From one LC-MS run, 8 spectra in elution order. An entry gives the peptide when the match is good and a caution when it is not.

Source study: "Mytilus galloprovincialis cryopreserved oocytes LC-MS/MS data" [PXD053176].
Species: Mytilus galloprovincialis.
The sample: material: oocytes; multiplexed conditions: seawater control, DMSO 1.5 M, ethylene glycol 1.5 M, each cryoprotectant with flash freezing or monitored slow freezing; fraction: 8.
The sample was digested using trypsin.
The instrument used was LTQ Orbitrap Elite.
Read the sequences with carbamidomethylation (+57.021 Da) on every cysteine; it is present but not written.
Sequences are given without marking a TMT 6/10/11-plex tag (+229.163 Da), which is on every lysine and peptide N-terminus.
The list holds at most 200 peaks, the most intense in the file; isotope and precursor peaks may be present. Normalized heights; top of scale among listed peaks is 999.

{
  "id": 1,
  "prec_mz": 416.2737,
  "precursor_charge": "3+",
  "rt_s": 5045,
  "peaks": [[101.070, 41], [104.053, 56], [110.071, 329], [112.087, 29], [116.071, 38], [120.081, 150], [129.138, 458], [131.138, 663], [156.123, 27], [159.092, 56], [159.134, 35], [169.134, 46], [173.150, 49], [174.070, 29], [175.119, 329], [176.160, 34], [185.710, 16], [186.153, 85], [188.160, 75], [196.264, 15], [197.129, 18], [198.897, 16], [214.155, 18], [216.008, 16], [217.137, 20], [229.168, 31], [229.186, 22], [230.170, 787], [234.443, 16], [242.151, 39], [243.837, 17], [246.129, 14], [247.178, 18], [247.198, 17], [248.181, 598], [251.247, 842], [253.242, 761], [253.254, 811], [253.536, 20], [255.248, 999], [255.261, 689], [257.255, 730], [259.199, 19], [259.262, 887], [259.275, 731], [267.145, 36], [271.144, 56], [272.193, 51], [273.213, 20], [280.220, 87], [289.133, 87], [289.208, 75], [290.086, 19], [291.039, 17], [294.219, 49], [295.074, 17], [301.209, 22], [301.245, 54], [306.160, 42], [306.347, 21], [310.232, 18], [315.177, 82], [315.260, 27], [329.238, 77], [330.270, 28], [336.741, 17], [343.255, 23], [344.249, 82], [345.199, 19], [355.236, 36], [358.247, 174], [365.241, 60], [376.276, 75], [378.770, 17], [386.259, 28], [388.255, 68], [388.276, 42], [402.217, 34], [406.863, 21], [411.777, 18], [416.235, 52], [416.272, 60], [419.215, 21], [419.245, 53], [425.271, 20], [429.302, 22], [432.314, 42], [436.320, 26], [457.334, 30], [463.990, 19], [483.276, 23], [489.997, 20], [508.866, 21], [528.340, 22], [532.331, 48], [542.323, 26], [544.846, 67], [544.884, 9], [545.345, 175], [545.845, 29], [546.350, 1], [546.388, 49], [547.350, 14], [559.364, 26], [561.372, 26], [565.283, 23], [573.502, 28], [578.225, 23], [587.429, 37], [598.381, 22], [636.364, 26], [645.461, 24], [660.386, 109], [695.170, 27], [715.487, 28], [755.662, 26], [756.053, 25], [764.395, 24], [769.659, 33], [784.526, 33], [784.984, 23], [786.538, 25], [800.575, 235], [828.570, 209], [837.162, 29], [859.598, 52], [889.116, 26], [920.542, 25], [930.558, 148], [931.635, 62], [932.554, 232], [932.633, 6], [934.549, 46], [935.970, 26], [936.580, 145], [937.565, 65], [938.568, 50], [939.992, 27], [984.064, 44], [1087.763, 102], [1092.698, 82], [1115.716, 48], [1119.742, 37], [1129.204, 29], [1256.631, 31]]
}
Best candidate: not identified

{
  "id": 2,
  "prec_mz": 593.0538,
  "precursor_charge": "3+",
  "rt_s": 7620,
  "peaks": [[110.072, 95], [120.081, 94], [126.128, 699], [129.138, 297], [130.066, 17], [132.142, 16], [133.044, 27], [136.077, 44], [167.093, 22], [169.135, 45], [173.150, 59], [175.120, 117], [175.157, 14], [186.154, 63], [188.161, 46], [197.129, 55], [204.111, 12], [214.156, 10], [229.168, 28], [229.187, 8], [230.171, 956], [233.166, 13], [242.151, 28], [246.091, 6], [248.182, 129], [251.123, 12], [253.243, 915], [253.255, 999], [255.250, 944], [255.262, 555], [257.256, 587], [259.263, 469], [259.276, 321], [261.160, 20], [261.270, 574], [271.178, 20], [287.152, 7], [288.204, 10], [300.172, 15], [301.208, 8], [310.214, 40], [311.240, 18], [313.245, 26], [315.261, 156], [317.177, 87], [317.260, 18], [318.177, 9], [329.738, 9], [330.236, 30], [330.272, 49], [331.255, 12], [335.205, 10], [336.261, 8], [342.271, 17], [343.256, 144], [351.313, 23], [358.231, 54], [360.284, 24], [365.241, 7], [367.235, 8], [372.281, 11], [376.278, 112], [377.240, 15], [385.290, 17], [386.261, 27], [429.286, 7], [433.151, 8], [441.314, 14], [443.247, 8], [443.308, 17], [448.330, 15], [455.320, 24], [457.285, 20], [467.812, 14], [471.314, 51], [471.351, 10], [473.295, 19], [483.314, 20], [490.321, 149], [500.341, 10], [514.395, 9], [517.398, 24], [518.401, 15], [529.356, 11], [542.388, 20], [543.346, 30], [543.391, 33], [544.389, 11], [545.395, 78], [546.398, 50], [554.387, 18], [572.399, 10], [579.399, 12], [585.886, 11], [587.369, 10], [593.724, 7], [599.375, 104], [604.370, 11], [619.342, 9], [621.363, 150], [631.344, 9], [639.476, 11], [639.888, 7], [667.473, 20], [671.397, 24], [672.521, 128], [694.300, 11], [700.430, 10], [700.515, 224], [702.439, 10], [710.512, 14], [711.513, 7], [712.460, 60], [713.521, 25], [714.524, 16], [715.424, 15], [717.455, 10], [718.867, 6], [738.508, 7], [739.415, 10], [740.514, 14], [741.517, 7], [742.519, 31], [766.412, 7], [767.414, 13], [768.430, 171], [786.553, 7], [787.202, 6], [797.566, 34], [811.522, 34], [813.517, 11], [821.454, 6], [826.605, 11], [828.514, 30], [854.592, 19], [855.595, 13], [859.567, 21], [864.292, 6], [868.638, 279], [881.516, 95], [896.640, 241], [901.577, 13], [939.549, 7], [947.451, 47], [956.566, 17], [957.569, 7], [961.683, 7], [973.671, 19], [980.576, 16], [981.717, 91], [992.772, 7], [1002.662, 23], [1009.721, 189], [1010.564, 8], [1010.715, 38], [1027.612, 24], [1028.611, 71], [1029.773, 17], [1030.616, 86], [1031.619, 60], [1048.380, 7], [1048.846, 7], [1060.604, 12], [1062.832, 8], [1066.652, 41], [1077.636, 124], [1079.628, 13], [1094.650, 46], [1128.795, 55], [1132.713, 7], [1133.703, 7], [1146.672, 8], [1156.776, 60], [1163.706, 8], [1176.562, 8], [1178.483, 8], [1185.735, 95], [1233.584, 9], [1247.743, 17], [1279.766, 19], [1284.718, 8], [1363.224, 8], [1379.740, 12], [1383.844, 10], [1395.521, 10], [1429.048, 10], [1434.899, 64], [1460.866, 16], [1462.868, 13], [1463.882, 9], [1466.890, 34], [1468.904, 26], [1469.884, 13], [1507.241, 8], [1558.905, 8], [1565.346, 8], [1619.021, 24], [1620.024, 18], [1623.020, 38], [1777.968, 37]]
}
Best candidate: IKPVLFMNK
Confidence: confident
Chemical formula: C76[13C]12H148N15[15N]3O17S
Interpreted peaks:
ion	m/z
Imm-F	120.081
tag reporter	126.128
tag reporter	129.138
intact tag	230.171
a1+	315.261
b1+	343.256
y1+	376.278
y2-NH3+	473.295
y2+	490.321
y3+	621.363
a2+	672.521
b2+	700.515
y4+	768.430
b3+	797.566
a4+	868.638
y5+	881.516
b4+	896.640
y6+	980.576
b5+	1009.721
y7-NH3+	1060.604
y7+	1077.636
y8+	1434.899

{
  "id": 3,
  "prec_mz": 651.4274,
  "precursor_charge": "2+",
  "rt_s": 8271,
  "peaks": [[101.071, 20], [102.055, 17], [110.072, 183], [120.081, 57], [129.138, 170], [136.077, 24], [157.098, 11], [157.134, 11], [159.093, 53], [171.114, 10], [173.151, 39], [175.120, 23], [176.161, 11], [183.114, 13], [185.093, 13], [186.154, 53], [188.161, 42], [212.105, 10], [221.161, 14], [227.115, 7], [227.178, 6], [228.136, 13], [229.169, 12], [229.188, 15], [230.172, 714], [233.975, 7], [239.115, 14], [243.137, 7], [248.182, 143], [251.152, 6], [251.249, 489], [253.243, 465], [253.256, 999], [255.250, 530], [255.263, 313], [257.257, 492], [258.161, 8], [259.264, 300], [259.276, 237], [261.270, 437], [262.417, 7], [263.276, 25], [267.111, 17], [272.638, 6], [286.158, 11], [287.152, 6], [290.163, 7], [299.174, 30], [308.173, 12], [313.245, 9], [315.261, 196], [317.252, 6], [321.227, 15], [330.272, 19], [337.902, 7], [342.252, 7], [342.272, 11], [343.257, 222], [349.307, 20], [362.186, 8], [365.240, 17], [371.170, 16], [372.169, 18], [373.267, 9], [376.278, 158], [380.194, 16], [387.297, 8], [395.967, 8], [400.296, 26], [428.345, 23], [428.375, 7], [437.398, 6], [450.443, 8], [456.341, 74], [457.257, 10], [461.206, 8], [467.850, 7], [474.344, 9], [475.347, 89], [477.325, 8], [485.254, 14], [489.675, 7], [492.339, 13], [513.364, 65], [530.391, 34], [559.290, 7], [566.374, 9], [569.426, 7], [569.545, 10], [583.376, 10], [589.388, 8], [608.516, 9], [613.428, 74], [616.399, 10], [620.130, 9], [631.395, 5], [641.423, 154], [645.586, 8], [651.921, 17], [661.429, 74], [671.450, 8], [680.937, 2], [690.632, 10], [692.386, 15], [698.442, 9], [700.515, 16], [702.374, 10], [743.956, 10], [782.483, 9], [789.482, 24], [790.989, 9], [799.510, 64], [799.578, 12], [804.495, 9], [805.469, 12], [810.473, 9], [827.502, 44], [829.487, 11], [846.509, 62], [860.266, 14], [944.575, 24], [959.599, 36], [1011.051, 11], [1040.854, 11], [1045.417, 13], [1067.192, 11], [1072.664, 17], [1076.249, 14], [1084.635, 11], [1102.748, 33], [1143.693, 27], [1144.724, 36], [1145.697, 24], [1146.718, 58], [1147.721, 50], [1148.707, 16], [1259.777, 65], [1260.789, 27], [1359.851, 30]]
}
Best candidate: LLGQWVK
Confidence: probable
Chemical formula: C57[13C]8H106N12[15N]2O13
Interpreted peaks:
ion	m/z
Imm-Q	101.071
tag reporter	129.138
Imm-W	159.093
intact tag	230.172
a1+	315.261
b1+	343.257
y1+	376.278
a2+	428.345
b2+	456.341
y2+	475.347
b3+	513.364
a4+	613.428
b4+	641.423
y3+	661.429
y4+	789.482
a5+	799.510
b5-NH3+	810.473
b5+	827.502
y5-NH3+	829.487
y5+	846.509
y6+	959.599

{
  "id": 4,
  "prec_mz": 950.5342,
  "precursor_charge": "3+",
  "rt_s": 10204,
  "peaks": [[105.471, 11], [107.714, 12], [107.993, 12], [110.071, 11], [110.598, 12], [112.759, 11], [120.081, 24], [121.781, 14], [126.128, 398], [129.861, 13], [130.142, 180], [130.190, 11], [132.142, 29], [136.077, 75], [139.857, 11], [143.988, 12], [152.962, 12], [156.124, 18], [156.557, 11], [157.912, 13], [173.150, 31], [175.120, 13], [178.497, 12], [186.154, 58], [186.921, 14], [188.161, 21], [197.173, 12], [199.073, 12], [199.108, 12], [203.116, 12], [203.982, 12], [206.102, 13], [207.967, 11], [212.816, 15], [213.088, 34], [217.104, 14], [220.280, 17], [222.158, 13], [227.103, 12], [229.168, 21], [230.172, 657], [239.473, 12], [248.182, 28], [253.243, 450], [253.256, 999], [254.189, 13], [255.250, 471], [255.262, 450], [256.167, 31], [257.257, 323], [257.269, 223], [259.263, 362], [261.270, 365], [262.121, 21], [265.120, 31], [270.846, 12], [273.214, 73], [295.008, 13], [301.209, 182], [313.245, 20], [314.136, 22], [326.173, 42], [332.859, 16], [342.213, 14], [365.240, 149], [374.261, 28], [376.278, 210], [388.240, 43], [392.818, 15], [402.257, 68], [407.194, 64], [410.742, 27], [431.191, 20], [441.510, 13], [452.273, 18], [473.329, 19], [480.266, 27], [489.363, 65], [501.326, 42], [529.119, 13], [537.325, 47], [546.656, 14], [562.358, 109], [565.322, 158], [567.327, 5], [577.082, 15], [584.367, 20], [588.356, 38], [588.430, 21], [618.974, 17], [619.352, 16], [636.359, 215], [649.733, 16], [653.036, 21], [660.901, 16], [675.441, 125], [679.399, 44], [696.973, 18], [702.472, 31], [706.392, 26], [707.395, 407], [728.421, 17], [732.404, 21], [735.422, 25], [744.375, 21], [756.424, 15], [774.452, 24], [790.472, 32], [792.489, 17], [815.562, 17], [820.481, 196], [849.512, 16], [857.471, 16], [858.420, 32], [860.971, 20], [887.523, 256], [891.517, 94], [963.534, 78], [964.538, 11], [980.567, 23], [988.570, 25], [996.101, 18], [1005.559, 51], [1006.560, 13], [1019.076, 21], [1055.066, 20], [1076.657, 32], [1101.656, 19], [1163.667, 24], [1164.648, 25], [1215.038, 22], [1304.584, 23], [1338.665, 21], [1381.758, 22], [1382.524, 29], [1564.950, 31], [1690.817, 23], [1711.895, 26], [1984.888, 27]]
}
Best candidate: no reliable match
Several fragments fit a peptide of similar m/z: ASLSFIDKPEVQFNLNVLK (3+, m/z 950.57): y1+ 376.278, b2+ 388.240, y2+ 489.363, b3+ 501.326, b4+ 588.356, y3+ 588.430, y4+ 702.472, b5+ 735.422, b7+ 963.534

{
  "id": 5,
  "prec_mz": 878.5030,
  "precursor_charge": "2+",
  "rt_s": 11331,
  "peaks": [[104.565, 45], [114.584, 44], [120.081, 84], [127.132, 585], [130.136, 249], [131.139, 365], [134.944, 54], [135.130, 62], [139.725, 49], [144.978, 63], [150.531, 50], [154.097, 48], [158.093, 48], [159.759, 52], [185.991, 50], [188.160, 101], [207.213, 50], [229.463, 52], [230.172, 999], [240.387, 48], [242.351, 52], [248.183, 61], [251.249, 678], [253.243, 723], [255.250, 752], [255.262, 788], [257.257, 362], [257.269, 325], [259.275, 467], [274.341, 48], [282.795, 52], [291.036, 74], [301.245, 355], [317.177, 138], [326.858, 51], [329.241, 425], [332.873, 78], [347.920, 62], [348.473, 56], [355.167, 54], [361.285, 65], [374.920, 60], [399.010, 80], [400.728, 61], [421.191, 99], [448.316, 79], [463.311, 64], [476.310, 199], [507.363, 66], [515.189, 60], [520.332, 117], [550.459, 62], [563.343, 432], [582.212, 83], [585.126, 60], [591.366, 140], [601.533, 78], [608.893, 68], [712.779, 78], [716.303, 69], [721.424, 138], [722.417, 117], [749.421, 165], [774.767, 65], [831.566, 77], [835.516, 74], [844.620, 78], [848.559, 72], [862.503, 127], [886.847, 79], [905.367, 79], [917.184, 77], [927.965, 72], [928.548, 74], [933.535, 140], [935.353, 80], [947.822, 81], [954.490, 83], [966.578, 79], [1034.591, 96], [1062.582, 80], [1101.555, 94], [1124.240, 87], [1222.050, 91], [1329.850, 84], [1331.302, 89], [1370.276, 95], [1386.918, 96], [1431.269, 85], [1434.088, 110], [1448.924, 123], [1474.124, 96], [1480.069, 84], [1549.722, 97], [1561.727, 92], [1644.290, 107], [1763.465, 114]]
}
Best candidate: VFSWLATMAGSK
Confidence: confident
Chemical formula: C76[13C]8H132N16[15N]2O20S
Interpreted peaks:
ion	m/z
Imm-F	120.081
tag reporter	127.132
tag reporter	130.136
tag reporter	131.139
intact tag	230.172
a1+	301.245
b1+	329.241
a2+	448.316
y2+	463.311
b2+	476.310
y3+	520.332
b3+	563.343
y4+	591.366
a4+	721.424
y5+	722.417
b4+	749.421
b5+	862.503
b6+	933.535
b7+	1034.591

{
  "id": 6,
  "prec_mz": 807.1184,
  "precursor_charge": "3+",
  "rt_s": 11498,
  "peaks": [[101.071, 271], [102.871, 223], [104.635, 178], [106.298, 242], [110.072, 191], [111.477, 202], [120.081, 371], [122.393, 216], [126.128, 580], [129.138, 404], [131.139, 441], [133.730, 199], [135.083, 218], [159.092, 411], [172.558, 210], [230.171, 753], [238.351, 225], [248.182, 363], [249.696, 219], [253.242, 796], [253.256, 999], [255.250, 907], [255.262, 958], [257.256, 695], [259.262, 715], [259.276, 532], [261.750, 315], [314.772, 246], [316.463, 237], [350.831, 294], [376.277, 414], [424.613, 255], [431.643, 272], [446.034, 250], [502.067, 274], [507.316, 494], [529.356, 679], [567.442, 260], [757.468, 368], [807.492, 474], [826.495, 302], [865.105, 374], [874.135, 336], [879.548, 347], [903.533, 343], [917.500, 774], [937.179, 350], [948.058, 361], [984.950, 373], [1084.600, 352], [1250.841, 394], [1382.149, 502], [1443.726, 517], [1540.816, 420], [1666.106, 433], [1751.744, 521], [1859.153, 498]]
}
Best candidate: TVVIDCPQFNIPWIMK
Confidence: probable
Chemical formula: C107[13C]8H181N23[15N]2O27S2
Interpreted peaks:
ion	m/z
Imm-Q	101.071
Imm-F	120.081
tag reporter	126.128
tag reporter	129.138
tag reporter	131.139
Imm-W	159.092
intact tag	230.171
y1+	376.277
y2+	507.316
b3+	529.356
b5+	757.468
y5+	903.533
b6+	917.500

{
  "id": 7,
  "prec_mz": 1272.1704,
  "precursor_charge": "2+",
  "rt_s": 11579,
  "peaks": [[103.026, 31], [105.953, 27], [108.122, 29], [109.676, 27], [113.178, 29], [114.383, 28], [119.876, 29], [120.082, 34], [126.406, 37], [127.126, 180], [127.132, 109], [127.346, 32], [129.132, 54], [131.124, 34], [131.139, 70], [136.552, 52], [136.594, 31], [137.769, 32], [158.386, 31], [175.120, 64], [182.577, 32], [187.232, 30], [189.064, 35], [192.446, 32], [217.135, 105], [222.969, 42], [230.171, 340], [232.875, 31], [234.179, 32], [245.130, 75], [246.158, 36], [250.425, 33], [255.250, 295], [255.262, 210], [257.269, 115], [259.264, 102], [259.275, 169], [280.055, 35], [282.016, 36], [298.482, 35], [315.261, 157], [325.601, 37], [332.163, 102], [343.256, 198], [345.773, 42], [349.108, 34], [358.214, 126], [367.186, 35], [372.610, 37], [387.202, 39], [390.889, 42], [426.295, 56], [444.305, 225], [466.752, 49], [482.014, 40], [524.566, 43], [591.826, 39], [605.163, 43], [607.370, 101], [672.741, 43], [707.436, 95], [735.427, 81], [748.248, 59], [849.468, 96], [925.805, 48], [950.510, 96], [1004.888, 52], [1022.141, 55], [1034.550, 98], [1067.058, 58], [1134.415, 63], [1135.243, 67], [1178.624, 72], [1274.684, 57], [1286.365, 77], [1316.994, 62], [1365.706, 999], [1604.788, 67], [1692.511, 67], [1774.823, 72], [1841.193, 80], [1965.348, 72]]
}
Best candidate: LTYQNTLDPFSPFLLCASAR
Confidence: confident
Chemical formula: C113[13C]4H180N27[15N]O33S
Interpreted peaks:
ion	m/z
Imm-F	120.082
tag reporter	127.126
tag reporter	127.132
tag reporter	129.132
tag reporter	131.139
y1+	175.120
intact tag	230.171
y2+	246.158
a1+	315.261
internal PFS	332.163
b1+	343.256
internal PFL	358.214
y4-NH3+	387.202
b2-H2O+	426.295
b2+	444.305
b3+	607.370
a4+	707.436
b4+	735.427
b5+	849.468
b6+	950.510
y9+	1034.550
b8+	1178.624
y12+	1365.706

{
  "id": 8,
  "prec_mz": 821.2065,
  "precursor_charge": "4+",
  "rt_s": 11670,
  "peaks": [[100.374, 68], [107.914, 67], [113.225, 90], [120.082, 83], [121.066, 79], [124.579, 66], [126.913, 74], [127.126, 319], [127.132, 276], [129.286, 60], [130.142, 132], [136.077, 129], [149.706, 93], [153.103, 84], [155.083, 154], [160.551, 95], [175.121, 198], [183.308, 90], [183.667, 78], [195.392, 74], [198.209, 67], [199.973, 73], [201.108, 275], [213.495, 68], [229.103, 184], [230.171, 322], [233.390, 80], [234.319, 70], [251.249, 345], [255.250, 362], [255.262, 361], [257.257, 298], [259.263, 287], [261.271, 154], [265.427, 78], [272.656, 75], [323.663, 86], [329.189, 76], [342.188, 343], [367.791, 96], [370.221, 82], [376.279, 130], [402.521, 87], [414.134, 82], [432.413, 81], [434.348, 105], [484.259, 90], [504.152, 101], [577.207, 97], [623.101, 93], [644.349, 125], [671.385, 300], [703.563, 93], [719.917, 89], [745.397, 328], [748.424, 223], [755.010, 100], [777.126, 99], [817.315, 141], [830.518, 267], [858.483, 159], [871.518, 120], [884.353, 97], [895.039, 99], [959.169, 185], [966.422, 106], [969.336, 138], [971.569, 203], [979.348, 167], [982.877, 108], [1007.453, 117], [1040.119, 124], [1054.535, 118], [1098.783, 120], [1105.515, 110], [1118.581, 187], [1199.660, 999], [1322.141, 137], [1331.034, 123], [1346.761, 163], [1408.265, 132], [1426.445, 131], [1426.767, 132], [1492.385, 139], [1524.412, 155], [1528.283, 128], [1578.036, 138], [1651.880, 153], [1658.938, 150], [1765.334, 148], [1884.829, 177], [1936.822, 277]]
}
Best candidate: DGAKPPPGYPGLETMLPMLLTAVNQGR
Confidence: probable
Chemical formula: C141[13C]8H243N35[15N]2O41S2
Interpreted peaks:
ion	m/z
tag reporter	127.126
tag reporter	127.132
tag reporter	130.142
Imm-Y	136.077
y1+	175.121
intact tag	230.171
y3-H2O+	342.188
y6+	644.349
b9++	671.385
b10++	719.917
y7+	745.397
b11++	748.424
b4+	830.518
y8+	858.483
y9+	971.569
y11+	1199.660